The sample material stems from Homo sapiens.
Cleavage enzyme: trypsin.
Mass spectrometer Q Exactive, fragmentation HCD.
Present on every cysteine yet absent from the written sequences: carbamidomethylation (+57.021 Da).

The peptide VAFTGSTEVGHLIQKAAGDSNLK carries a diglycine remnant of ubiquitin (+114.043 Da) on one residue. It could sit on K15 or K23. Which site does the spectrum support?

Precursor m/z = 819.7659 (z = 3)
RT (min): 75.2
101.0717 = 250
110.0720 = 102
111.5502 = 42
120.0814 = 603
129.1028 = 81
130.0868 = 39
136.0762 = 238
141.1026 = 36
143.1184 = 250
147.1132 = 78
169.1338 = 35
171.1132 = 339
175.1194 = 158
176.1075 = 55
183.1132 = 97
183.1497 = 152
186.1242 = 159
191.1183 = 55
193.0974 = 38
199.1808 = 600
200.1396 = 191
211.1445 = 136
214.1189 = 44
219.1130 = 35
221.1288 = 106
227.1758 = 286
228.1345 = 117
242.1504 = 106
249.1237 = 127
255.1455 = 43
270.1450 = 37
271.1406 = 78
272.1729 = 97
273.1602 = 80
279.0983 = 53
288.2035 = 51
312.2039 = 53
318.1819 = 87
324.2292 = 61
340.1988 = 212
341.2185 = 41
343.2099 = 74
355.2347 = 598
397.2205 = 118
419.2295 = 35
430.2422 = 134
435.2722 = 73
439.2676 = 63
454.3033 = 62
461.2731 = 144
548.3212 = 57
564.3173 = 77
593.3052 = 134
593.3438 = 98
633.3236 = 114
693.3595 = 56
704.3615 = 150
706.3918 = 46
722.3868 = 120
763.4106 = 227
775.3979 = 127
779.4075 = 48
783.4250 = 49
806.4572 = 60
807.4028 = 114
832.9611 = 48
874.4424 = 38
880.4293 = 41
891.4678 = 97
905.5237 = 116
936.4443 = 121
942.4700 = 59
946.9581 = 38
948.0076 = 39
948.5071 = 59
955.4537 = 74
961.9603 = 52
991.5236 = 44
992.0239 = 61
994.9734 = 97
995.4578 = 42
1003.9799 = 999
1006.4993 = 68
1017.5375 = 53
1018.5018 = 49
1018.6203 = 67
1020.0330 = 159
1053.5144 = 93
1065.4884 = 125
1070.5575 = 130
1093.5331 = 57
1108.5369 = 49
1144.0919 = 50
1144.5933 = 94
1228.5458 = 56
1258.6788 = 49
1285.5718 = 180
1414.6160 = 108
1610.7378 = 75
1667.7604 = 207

A fit to y4 at 461.2731, y7 at 704.3615 and y8 at 775.3979 is obtained with K15 and not with K23. K15 is the site: VAFTGSTEVGHLIQK(gg)AAGDSNLK.

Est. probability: 99%
Fragment ions:
120.0814  imm F
355.2347  int(LIQ)
171.1132  b2
143.1184  a2
101.0717  imm Q
1020.0330  y19 2+
704.3615  y7
461.2731  y4
1070.5575  y20 2+
775.3979  y8
633.3236  y6
110.0720  imm H
1144.5933  y21 2+ isotope
318.1819  b3
129.1028  y1-H2O
147.1132  y1
992.0239  y18 2+ isotope
948.5071  y17 2+ isotope
1017.5375  y9
1144.0919  y21 2+
783.4250  y14 2+
1258.6788  y11
832.9611  y15 2+
991.5236  y18 2+
130.0868  y1-NH3
948.0076  y17 2+
419.2295  b4
Further peaks fit a co-eluting peptide: LGVGAATHVVIYDASDQGLYSAPR, 3+, precursor 820.76. Ions: y1 175.1194, y2 272.1729, y3 343.2099, y4 430.2422, y5 593.3052, y6 706.3918, y7 763.4106, b9 806.4572, y8 891.4678, b10 905.5237, y9 1006.4993, y10 1093.5331